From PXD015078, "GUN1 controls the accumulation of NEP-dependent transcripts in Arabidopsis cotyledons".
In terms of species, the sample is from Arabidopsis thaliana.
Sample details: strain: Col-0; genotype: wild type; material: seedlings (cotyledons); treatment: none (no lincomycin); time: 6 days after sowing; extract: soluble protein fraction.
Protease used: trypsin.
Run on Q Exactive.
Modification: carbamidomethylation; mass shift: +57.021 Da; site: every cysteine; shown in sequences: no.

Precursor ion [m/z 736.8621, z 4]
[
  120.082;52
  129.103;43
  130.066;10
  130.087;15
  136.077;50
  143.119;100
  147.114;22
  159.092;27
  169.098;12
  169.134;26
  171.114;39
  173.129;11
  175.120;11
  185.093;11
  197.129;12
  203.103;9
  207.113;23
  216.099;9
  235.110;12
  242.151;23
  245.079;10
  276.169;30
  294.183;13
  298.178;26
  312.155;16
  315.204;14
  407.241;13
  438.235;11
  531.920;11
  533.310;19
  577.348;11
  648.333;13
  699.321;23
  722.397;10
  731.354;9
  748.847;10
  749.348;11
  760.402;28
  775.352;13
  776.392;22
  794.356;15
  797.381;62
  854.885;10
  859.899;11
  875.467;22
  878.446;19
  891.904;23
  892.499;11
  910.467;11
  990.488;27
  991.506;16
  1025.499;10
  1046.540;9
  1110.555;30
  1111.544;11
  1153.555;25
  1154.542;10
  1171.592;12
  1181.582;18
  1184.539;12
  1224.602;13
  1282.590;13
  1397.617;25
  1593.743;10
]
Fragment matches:
y1+ +R 175.120
y2+ +T 276.169
y4+ +KE 533.310
y5+ +D 648.333
y6+ +Q 776.392
y7+ +V 875.467
y7++ 438.235
y8+ +D 990.488
y9+ +Y 1153.555
y10+ +E 1282.590
y11+ +D 1397.617
y11++ 699.321
y12++ +V 748.847
y13+ +P 1593.743
y13++ 797.381
y13+++ 531.920
y14++ +D 854.885
y20++ 1184.539
b2+ +GI 171.114
b3+ +A 242.151
b6+ +VVH 577.348
b9+ +PAF 892.499
a2+ 143.119
internal-PA 169.098
internal-PV-CO 169.134
internal-PV 197.129
internal-DE 245.079
internal-DPV 312.155
internal-AVVH 407.241
immonium F 120.082
immonium Y 136.077
immonium W 159.092
y12++ iso1 749.348
Peptide: GIAVVHPAFWGTDPVDEYDVQDKETR - very high
Mods: none | Monoisotopic mass: 2943.4039 Da | Error: +5.2 ppm | Share of listed intensity explained: 61% | Bonds covered: 17 of 25 | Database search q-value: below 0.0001 | Precursor neutral mass: 2943.419 Da